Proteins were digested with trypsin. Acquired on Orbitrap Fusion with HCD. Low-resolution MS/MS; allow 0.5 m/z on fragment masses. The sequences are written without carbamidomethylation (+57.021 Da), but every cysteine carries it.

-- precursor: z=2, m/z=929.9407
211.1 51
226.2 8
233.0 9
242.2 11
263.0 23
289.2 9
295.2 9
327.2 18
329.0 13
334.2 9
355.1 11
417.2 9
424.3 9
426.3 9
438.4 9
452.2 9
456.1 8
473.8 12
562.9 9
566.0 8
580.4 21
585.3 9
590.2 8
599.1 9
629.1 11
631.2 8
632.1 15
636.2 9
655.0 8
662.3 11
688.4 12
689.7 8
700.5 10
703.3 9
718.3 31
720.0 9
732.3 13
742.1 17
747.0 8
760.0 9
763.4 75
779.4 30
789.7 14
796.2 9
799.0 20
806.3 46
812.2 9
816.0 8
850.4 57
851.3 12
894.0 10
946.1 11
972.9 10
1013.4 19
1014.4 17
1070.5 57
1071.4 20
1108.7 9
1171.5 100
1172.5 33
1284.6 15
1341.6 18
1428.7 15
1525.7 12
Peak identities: 289.2 y2, 417.2 y3, 580.4 y4, 779.4 y6, 850.4 y7, 1013.4 y8, 1070.5 y9, 1171.5 y10, 1284.6 y11, 1341.6 y12, 1428.7 y13, 1525.7 y14, 763.4 y14++, 799.0 y15++, 263.0 b2, 334.2 b3, 688.4 b7, 851.3 y7 isotope, 1071.4 y9 isotope, 1172.5 y10 isotope
Peptide matches:
#1 FDAPSGLTGYAAQYQNR (prob. 0.99)
Modifications: none | Formula: C82H119N23O27 | Theoretical neutral mass: 1857.8646 Da | Precursor mass error: +1.2 ppm | Matched intensity: 51% | Neutral mass: 1857.867 Da